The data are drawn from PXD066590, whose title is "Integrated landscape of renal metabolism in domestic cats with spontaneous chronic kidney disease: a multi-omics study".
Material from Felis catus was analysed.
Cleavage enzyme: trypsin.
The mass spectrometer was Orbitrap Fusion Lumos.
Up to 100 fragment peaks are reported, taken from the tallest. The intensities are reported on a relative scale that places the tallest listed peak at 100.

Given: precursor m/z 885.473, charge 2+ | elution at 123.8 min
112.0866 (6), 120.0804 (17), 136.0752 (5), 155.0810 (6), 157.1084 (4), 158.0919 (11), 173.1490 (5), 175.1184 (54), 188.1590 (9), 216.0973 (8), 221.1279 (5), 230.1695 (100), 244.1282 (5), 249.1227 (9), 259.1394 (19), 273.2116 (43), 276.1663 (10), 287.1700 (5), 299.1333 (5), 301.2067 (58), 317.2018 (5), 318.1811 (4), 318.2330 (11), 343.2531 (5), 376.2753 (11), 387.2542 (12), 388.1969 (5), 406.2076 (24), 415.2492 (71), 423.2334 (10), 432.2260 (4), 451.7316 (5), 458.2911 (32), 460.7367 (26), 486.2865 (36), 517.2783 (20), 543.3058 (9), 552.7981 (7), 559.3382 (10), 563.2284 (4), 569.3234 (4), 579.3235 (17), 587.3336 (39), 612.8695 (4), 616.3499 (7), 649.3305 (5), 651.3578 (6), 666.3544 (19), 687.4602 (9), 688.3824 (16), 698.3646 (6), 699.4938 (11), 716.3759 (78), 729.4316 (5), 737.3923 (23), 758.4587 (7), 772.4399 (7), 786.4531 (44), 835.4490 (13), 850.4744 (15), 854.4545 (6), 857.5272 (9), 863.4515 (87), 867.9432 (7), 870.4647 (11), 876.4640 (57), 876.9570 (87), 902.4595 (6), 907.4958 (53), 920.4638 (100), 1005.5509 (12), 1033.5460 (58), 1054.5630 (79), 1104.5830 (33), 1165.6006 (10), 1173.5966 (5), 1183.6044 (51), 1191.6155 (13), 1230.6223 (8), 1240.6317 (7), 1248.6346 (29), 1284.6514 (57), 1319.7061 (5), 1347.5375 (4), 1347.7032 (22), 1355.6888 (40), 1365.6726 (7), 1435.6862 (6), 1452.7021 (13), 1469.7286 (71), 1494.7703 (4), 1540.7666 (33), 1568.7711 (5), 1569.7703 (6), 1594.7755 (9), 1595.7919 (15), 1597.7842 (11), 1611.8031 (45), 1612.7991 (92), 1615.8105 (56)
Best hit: [TMT6plex]-ANATEFGLASGVFTR (near certain, 99%)
Theoretical neutral mass: 1768.9311 Da
Matched intensity: 70%
Source protein: 10-formyltetrahydrofolate dehydrogenase (ALDH1L1, A0ABI7XFW3)
Location: 827-841
Protein's organism: Felis catus
Residues whose order the peaks leave open: none
Fragment annotation:
175.12  y1+
276.17  y2+
423.23  y3+
579.32  y5+
666.35  y6+
737.39  y7+
850.47  y8+
907.50  y9+
1054.56  y10+
1183.60  y11+
1284.65  y12+
1355.69  y13+
1469.73  y14+
301.21  b1+
415.25  b2+
486.29  b3+
587.33  b4+
716.38  b5+
920.46  b7+
1033.55  b8+
1104.58  b9+
1191.62  b10+
1248.63  b11+
1347.70  b12+
1494.77  b13+
157.11  y1-H2O+
158.09  y1-NH3+
259.14  y2-NH3+
406.21  y3-NH3+
649.33  y6-NH3+
1165.60  y11-H2O+
1452.70  y14-NH3+
569.32  b4-H2O+
698.36  b5-H2O+
902.46  b7-H2O+
1173.60  b10-H2O+
1230.62  b11-H2O+
273.21  a1+
387.25  a2+
458.29  a3+
559.34  a4+
688.38  a5+
1005.55  a8+
1319.71  a12+
876.46  precursor-H2O++
876.96  precursor-NH3++
216.10  internal ASG
221.13  internal FT-CO
244.13  internal SGV
249.12  internal FT
318.18  internal FGL
112.09  immonium R-NH3
120.08  immonium F
230.17  cleaved tag